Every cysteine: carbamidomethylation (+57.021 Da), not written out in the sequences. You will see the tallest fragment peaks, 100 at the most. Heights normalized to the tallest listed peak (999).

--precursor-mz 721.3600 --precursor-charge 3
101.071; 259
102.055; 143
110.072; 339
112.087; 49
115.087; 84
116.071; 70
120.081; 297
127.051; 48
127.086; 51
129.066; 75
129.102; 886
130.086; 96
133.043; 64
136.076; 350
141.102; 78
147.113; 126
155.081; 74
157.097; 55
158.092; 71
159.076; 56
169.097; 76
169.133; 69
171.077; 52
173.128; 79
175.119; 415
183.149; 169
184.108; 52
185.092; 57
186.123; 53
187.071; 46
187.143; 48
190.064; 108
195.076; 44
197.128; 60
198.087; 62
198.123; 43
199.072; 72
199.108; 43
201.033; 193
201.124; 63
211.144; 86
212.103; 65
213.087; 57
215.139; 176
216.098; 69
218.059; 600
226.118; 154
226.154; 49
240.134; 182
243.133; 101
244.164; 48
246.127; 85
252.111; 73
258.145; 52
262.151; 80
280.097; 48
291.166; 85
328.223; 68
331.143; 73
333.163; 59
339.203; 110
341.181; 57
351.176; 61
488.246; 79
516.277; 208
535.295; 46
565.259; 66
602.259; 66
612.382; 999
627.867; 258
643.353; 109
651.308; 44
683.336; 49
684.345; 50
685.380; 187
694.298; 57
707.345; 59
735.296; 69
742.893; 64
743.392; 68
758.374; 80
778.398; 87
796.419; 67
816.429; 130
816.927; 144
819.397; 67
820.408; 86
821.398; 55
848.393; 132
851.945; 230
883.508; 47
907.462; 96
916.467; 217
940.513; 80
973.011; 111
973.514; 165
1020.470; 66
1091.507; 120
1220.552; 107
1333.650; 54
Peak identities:
m/z 175.119: y1
m/z 612.382: y5
m/z 883.508: y7
m/z 627.867: y11++
m/z 685.380: y12++
m/z 742.893: y13++
m/z 816.429: y14++
m/z 851.945: y15++
m/z 916.467: y16++
m/z 973.011: y17++
m/z 218.059: b2
m/z 331.143: b3
m/z 158.092: y1-NH3
m/z 907.462: y16-H2O++
m/z 190.064: a2
m/z 339.203: internal-PQL
m/z 101.071: immonium Q
m/z 102.055: immonium E
m/z 112.087: immonium R-NH3
m/z 120.081: immonium F
m/z 133.043: immonium C(cam)
m/z 743.392: y13++ 13C
m/z 816.927: y14++ 13C
m/z 973.514: y17++ 13C
Likeliest peptide: GCIEAFDDSGKVRDPQLVR
Confidence: secure
Species: Homo sapiens

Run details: Source species: Homo sapiens. Recorded for this sample: material: peripheral blood mononuclear cells; treatment: inflammatory stimulation; extract: nuclear proteins; method: Q Exactive LC-MS/MS. The digesting enzyme was trypsin. Acquired with HCD fragmentation.